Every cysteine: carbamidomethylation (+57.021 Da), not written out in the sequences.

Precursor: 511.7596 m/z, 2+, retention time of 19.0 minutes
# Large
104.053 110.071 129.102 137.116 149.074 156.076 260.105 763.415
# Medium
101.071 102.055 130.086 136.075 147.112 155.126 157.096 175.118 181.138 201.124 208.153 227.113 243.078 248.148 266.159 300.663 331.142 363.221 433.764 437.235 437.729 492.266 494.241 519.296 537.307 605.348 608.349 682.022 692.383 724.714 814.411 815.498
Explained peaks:
- immonium E, 102.055
- immonium M, 104.053
- y1-H2O+, 129.102
- y1-NH3+, 130.086
- y1+, 147.112
- y8-H2O++, 437.235
- y8-NH3++, 437.729
Likeliest peptide: MKASLESQ[Deamidated]K
Estimated probability: 55%

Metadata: Organism: Homo sapiens. The sample: material: cell lysate; method: SILAC, Q Exactive; silac pair: MCF-10A vs MCF-7. Note that fragmentation was by HCD.